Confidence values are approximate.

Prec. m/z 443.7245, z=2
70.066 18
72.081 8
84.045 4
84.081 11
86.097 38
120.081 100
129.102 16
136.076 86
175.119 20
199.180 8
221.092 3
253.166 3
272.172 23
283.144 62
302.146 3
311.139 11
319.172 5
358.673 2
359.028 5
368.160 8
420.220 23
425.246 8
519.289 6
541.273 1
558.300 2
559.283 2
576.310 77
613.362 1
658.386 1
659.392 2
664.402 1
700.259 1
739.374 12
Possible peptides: {"FYGVTGSR": "99%"}
Backbone bonds with an ion: 6 of 7
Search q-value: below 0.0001
Protein: RecQ-like DNA helicase BLM (Blm, O88700)
Position in protein: 1372-1379
Marked peaks: 175.119 -> y_1; 319.172 -> y_3; 420.220 -> y_4; 519.289 -> y_5; 576.310 -> y_6; 739.374 -> y_7; 311.139 -> b_2; 368.160 -> b_3; 302.146 -> y_3-NH3; 558.300 -> y_6-H2O; 559.283 -> y_6-NH3; 283.144 -> a_2; 221.092 -> internal YG; 72.081 -> imm. V; 120.081 -> imm. F; 136.076 -> imm. Y

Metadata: Species: Mus musculus. Sample conditions: material: nuclear extract; extract: GFP-trap immunoprecipitate. Digestion protease: trypsin. These are HCD spectra acquired on Q Exactive HF-X.